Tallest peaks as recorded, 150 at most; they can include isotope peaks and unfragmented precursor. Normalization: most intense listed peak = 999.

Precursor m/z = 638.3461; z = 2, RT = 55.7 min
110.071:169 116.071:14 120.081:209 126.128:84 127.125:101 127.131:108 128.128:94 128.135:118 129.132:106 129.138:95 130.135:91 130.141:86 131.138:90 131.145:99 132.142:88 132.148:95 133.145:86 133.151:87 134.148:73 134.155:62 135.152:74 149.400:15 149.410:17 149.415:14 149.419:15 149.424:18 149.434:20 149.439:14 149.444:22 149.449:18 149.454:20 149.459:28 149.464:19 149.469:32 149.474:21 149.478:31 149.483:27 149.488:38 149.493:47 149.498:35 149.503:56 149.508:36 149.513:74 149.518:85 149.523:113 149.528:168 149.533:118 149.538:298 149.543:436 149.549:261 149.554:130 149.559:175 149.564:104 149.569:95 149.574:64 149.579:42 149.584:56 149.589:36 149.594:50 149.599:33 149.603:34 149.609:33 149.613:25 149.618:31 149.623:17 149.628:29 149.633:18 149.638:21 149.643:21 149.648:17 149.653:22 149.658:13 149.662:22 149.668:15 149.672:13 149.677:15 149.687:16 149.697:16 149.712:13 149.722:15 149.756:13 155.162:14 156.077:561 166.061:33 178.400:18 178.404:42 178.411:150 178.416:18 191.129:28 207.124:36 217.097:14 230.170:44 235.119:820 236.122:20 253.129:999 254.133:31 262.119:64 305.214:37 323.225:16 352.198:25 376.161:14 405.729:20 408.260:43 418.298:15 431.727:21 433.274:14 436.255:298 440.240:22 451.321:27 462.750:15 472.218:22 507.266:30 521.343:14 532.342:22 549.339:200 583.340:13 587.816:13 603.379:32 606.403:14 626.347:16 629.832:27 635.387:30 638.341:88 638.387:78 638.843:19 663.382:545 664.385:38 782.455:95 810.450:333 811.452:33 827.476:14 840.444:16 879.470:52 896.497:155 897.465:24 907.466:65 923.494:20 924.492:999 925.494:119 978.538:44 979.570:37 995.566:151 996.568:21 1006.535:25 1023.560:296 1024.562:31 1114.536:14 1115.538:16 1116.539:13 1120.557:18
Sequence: [TMTpro]-MLNFNVPH
How sure: 0.99
Modifications: a TMTpro tag on the N-terminus | Formula: C52[13C]7H91N13[15N]2O14S | Error: +0.8 ppm | Explained intensity: 65% | Backbone bonds with an ion: 7 of 7 | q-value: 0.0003 | Measured neutral mass: 1274.678 Da | Peptide ends: one end was not made by the enzyme | Order not fixed by the main ion series: none
Peaks accounted for:
110.071 Imm-H
120.081 Imm-F
126.128 reporter ion
127.125 reporter ion
127.131 reporter ion
128.128 reporter ion
128.135 reporter ion
129.132 reporter ion
129.138 reporter ion
130.135 reporter ion
130.141 reporter ion
131.138 reporter ion
131.145 reporter ion
132.142 reporter ion
132.148 reporter ion
133.145 reporter ion
133.151 reporter ion
134.148 reporter ion
134.155 reporter ion
135.152 reporter ion
156.077 y1
235.119 y2-18
236.122 y2-18 isotope
253.129 y2
254.133 y2 isotope
262.119 internal-NF
305.214 cleaved tag
352.198 y3
376.161 internal-NFN
408.260 a1
436.255 b1
521.343 a2
549.339 b2
629.832 p-17^2+
635.387 a3
638.341 p^2+
638.843 p^2+ isotope
663.382 b3
664.385 b3 isotope
782.455 a4
810.450 b4
811.452 b4 isotope
840.444 y7
896.497 a5
907.466 b5-17
924.492 b5
925.494 b5 isotope
995.566 a6
996.568 a6 isotope
1006.535 b6-17
1023.560 b6
1024.562 b6 isotope

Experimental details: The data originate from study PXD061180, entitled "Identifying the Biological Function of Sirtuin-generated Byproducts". The analysed material came from Homo sapiens. Conditions of this sample: strain: HCT116; material: cell lysate; extract: soluble fraction after 48-58 °C heat gradient; multiplexed treatments: water control, O-acetyl-ADP-ribose, ADP-ribose, nicotinamide, NAD, AMP (1 mM each). Protease for the digest: trypsin. Instrument used: Orbitrap Fusion Lumos. Fragmentation used: HCD.